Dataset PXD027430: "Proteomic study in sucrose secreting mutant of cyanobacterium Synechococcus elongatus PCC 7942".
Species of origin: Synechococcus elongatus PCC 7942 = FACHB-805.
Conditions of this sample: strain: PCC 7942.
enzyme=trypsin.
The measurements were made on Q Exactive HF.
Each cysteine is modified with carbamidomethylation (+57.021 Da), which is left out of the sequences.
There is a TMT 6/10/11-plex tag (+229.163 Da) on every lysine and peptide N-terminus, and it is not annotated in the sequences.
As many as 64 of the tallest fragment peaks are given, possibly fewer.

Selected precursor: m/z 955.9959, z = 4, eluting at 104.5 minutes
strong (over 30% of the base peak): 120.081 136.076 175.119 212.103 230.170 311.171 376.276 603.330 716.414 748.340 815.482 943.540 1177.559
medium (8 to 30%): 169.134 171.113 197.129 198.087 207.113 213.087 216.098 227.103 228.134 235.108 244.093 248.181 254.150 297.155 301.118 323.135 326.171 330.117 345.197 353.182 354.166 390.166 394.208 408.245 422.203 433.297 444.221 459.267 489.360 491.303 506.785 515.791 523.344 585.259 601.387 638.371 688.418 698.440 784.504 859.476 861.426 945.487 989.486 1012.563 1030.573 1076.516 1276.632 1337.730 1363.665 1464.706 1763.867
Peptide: TNTGLVQSFSQIEPNVLGLETSVTSQICEGLNR
Estimated probability: 99%
Formula: C160[13C]4H271N44[15N]O57S
Theoretical neutral mass: 3819.9516 Da
Cleavages seen: 16 of 32
Species: Synechococcus elongatus
Observed mass: 3819.954 Da
Residues the ladder does not order: T1-G4, F9-L17, G18-E20, C28-E29, G30-N32
Assignments: 120.081 -> Imm-F; 175.119 -> y_1; 230.170 -> intact tag; 311.171 -> int(PNV); 459.267 -> y_4; 603.330 -> b_4; 688.418 -> a_5; 716.414 -> b_5; 748.340 -> y_6; 815.482 -> b_6; 861.426 -> y_7; 943.540 -> b_7; 989.486 -> y_8; 1012.563 -> b_8-18; 1030.573 -> b_8; 1076.516 -> y_9; 1177.559 -> y_10; 1276.632 -> y_11; 1363.665 -> y_12; 1464.706 -> y_13; 1763.867 -> y_16